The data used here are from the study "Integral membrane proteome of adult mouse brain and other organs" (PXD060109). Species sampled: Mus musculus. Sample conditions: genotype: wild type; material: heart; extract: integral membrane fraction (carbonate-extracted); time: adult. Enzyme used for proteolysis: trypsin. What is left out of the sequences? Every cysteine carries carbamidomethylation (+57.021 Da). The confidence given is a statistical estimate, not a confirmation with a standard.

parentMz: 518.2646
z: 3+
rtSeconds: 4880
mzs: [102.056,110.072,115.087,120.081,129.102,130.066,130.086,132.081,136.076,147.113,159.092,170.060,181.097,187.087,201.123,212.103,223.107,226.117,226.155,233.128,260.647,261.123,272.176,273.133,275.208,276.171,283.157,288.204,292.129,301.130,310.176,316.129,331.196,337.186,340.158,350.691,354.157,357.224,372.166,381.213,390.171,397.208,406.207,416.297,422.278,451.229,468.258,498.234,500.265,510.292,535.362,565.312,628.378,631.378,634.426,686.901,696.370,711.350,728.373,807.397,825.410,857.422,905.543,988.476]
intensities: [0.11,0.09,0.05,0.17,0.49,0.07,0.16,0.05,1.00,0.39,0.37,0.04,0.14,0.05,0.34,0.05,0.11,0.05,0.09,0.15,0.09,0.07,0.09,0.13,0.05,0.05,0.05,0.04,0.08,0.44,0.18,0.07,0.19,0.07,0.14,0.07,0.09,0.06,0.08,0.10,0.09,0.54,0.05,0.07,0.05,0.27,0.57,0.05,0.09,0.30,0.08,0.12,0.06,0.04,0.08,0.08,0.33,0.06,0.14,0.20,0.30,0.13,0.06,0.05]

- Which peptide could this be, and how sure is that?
  1. KPNQPYEWISYK, 99%

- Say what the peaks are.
  102.056  imm. E
129.102  y(1)-H2O
130.086  y(1)-NH3
136.076  imm. Y
147.113  y(1)
159.092  imm. W
201.123  internal IS
212.103  internal PN
226.117  b(4)-NH3++
226.155  b(2)
233.128  internal PY-CO
261.123  internal PY
283.157  b(5)++
310.176  y(2)
316.129  internal EW
397.208  y(3)
451.229  b(4)-NH3
468.258  b(4)
510.292  y(4)
565.312  b(5)
696.370  y(5)
711.350  b(6)-NH3
728.373  b(6)
807.397  y(6)-H2O
825.410  y(6)
857.422  b(7)
988.476  y(7)
Looks chimeric with: YQLDKDGVVLFKK, 3+, precursor 518.30. Ions: y(2) 275.208, b(2) 292.129, y(3) 422.278, y(4) 535.362, y(5) 634.426, y(8) 905.543